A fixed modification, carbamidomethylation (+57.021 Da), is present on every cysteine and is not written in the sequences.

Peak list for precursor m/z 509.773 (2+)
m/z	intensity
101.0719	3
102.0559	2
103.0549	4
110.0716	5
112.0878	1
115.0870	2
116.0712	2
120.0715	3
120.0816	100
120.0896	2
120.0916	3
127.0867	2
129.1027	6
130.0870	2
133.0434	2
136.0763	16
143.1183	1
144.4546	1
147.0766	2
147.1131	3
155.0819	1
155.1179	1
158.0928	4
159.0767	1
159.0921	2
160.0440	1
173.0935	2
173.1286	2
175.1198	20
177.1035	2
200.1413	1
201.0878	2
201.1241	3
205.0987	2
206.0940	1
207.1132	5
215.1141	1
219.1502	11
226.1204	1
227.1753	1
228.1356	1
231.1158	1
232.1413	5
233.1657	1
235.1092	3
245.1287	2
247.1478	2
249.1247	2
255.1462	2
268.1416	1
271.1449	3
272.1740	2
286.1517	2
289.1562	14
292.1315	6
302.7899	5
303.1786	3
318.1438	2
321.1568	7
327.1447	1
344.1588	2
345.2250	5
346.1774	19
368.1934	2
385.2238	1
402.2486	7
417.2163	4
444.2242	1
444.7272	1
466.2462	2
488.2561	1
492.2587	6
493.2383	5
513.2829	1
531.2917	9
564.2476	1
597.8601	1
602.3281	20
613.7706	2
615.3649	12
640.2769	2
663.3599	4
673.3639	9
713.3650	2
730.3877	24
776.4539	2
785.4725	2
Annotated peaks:
- imm Q, 101.0719
- imm E, 102.0559
- imm R-NH3, 112.0878
- imm F, 120.0816
- y1-NH3, 158.0928
- int AE-CO, 173.0935
- y1, 175.1198
- int FG-CO, 177.1035
- int VQ-CO, 200.1413
- int AE, 201.0878
- int FG, 205.0987
- int VQ, 228.1356
- b2-H2O, 271.1449
- y2-NH3, 286.1517
- b2, 289.1562
- y2, 303.1786
- b3, 346.1774
- y3-NH3, 385.2238
- y3, 402.2486
- b4, 417.2163
- b5, 488.2561
- y4-H2O, 513.2829
- y4, 531.2917
- y5, 602.3281
- y6, 673.3639
- y7-NH3, 713.3650
- y7, 730.3877
Putative IDs:
* (+27.99)-LFGAAEVQR | strong
Monoisotopic mass: 1017.5243 Da
Observed mass: 1017.531 Da

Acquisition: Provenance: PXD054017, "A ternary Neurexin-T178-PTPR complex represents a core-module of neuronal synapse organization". Species in the dataset: Mus musculus and Rattus norvegicus. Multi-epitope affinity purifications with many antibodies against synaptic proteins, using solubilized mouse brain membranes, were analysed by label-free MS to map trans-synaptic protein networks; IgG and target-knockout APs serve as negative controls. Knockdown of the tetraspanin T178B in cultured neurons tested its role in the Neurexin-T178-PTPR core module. Digestion was done with trypsin. How were the ions fragmented? By HCD.